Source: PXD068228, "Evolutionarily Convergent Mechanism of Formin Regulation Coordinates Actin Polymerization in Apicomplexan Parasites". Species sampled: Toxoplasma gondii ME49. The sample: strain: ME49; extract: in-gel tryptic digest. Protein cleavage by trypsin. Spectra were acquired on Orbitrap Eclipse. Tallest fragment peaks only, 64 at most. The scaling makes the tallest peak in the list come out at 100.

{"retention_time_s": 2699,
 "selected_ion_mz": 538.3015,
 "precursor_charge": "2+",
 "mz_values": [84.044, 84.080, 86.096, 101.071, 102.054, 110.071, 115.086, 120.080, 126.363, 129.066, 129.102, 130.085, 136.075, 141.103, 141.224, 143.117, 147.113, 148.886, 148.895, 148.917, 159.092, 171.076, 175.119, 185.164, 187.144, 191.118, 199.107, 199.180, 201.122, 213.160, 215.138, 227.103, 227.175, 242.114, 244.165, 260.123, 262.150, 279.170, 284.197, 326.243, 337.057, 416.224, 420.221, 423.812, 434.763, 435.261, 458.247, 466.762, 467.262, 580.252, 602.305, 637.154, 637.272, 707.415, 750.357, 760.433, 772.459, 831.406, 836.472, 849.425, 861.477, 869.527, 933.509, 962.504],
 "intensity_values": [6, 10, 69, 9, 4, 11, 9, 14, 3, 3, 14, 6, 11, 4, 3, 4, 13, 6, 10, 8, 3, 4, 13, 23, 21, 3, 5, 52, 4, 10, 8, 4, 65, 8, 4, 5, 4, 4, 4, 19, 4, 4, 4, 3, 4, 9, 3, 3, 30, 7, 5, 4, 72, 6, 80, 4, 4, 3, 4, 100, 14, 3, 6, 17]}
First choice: ILVLGC[Carbamidomethyl]GTSR
Assignment confidence: 99%
Other contenders: none
Calculated mass: 1074.5856 Da
Matched intensity: 62%
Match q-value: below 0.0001
Taxon: Toxoplasma gondii
Residues the ladder does not order: G7-T8
Peak annotations: 175.119 y1, 262.150 y2, 420.221 y4, 580.252 y5, 637.272 y6, 750.357 y7, 849.425 y8, 962.504 y9, 227.175 b2, 326.243 b3, 831.406 y8-H2O, 199.180 a2, 185.164 int LV-CO, 213.160 int LV, 86.096 imm. L/I